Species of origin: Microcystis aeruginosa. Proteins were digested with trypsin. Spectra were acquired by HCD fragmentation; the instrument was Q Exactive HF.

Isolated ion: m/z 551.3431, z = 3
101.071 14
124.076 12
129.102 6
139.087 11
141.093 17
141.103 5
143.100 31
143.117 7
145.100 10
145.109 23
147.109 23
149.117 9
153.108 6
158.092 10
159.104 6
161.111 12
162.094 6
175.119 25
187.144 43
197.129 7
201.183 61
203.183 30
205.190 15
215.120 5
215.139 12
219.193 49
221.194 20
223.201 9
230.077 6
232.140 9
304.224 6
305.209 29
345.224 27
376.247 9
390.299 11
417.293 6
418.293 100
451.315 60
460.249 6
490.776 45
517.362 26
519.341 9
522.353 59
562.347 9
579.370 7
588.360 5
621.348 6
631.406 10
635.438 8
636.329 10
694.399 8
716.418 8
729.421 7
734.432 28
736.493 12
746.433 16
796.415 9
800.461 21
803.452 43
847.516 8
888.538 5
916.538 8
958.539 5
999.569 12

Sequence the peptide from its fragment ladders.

Charge 3+ and m/z 551.3431 put the neutral mass of the precursor at 1651.007 Da.

y ladder from the C-terminus, baseline water + proton = 19.018:
y1 451.315: +432.297 = K(+304.21)
y2 522.353: +71.038 = A
y3 635.438: +113.085 = L/I
Interval from the last y ion to the full peptide (MH+): 1016.58 = an open gap

The b series is read from the N-terminus and starts from a proton (1.007):
b1 418.293: +417.286 = L/I with the terminal +304.21
b2 517.362: +99.069 = V
b3 631.406: +114.044 = N
b4 746.433: +115.027 = D
b5 803.452: +57.019 = G
b6 916.538: +113.086 = L/I

The complement of y 635.438 lies 101.05 from b 916.538: T

The spectrum matches (itraq8)-IVNDGITIAK(itraq8), whose calculated mass is 1651.013 Da. Note that the steps do not separate L from I.

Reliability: near certain, 99%
Annotated peaks: 451.315 = y1 +K(itraq8); 522.353 = y2 +A; 635.438 = y3 +I; 418.293 = b1 +(itraq8)-I; 517.362 = b2 +V; 631.406 = b3 +N; 746.433 = b4 +D; 803.452 = b5 +G; 916.538 = b6 +I; 999.569 = b7-H2O; 390.299 = a1; 888.538 = a6; 305.209 = tag ion